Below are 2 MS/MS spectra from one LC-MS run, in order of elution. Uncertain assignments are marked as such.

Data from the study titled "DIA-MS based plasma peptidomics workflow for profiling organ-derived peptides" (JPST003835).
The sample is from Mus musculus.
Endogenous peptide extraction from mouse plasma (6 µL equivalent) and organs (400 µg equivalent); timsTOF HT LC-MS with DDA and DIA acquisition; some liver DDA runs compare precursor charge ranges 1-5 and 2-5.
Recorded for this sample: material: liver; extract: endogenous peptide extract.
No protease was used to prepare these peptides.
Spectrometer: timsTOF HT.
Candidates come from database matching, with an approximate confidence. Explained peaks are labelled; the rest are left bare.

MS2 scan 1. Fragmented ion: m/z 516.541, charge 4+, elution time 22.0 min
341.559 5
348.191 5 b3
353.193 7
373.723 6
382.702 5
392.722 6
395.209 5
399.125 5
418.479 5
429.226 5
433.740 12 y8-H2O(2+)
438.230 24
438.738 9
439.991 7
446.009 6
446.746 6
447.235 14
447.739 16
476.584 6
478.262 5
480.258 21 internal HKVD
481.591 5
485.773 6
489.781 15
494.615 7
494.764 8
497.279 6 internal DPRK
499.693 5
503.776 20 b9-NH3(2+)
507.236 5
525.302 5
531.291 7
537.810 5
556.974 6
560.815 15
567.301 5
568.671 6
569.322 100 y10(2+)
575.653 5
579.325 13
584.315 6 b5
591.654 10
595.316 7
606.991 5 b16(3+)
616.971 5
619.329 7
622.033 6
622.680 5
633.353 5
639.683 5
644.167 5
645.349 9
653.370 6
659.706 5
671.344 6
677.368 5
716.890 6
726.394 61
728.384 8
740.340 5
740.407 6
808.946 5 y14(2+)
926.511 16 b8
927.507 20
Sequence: SLFVHKVDPRKDAHSTLL [90%]
Mods: none | Backbone bonds with an ion: 5 of 17 | Order not fixed by the main ion series: S1-F3, K6-D8, P9-T16

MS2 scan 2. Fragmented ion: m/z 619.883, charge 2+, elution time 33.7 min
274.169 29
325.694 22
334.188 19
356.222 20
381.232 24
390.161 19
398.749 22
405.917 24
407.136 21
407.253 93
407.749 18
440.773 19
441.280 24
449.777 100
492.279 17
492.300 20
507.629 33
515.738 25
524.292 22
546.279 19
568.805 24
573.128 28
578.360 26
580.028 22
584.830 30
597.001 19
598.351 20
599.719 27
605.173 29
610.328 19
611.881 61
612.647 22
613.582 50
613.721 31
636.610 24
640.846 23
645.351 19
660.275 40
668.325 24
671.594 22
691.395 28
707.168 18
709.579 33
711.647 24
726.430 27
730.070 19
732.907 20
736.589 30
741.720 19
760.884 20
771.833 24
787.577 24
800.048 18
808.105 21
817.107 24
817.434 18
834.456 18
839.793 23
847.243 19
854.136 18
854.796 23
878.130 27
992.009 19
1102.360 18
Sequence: no peptide assigned